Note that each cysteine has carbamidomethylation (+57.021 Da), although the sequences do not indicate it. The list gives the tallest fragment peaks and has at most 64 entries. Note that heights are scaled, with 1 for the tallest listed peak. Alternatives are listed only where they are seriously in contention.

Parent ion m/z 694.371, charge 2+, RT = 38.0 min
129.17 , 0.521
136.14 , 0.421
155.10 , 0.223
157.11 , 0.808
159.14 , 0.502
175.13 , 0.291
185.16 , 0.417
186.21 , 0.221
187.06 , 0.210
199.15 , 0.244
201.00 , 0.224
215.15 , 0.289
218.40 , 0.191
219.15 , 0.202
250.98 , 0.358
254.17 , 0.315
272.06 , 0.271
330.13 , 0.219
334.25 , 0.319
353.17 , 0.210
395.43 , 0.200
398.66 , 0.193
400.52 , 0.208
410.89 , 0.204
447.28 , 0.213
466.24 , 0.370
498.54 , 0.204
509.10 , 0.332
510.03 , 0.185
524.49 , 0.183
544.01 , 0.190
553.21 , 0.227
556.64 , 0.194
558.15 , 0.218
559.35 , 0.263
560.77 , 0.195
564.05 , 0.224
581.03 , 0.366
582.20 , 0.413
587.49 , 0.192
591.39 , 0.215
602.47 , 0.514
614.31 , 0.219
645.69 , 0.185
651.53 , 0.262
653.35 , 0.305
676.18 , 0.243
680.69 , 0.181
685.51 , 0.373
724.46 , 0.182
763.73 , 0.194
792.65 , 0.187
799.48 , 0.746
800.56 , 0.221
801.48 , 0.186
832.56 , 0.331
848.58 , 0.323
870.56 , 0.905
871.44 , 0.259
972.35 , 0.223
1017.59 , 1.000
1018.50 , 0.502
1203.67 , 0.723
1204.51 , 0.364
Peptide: AISVFAFADKYR (99%)
PTMs: none
Formula: C66H98N16O17
Theoretical neutral mass: 1386.7296 Da
Intensity explained: 44%
Cleavages seen: 7 of 11
Precursor neutral mass: 1386.727 Da
Peak annotations: {"136.14": "Imm-Y", "157.11": "a(2) or y(1)-H2O", "175.13": "y(1)", "185.16": "b(2)", "254.17": "b(3)-H2O", "272.06": "b(3)", "353.17": "b(4)-H2O", "400.52": "y(6)++", "466.24": "y(3)", "602.47": "y(10)++", "685.51": "precursor-H2O++", "799.48": "y(6)", "800.56": "y(6) M+1", "870.56": "y(7)", "871.44": "y(7) M+1", "1017.59": "y(8)", "1018.50": "y(8) M+1", "1203.67": "y(10)", "1204.51": "y(10) M+1"}

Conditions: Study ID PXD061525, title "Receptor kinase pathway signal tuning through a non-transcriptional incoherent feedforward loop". Species sampled: Arabidopsis thaliana. Recorded for this sample: treatment: CLE45 peptide; material: seedlings; dose: 20 nM; time: 2 h treatment; extract: anti-GFP immunoprecipitate, MAKR5 gel band 60-100 kDa. Peptides were produced with trypsin as the protease. Spectra were acquired on Orbitrap Fusion. The fragment scans are low resolution (about ±0.5 m/z).